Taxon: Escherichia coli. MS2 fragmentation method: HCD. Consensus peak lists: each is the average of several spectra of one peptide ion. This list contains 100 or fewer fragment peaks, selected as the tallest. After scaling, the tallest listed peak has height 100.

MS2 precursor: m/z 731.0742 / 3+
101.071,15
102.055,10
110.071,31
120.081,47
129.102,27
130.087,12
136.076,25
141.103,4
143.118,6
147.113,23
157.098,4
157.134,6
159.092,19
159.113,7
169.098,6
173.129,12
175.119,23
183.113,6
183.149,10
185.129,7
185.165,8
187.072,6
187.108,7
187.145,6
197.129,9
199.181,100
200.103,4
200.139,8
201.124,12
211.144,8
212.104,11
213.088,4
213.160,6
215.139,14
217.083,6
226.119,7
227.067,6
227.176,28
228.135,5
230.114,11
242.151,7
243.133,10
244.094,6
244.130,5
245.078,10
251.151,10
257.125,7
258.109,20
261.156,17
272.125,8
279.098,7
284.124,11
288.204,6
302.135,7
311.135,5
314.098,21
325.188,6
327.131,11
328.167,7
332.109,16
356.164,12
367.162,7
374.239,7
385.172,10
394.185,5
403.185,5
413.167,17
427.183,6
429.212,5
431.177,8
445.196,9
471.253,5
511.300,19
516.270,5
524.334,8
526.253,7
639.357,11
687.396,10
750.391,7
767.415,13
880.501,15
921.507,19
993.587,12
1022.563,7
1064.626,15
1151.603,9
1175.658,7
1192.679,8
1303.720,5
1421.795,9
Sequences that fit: {"IIEDSVLTQQALLQQHLNK": "99%"}
PTMs: none; Chemical formula: C96H163N27O31; Theoretical neutral mass: 2190.2008 Da; Intensity explained: 47%; Cleavages seen: 13 of 18; Source protein: Bifunctional chorismate mutase/prephenate dehydratase (pheA, P0A9J8); Protein positions: 80-98
Ion assignments: a2+ (199.181); imm(H) (110.071); b2+ (227.176); y1-H2O+ (129.102); y1+ (147.113); internal EDS-H2O (314.098); y4+ (511.300); y2+ (261.156); internal EDS (332.109); imm(Q) (101.071); y7+ (880.501); y9+ (1064.626); y6+ (767.415); y1-NH3+ (130.087); y8+ (993.587); y5+ (639.357); internal DSV-H2O (284.124); imm(E) (102.055); y12+ (1421.795); internal IEDS (445.196); y10+ (1192.679); internal EDSV (431.177); y3+ (374.239); internal QQA (328.167); y10-NH3+ (1175.658); y6-NH3+ (750.391); internal DSV (302.135); internal TQQA (429.212); y2-NH3+ (244.130); y11-NH3+ (1303.720); internal QQH (394.185); b4+ (471.253)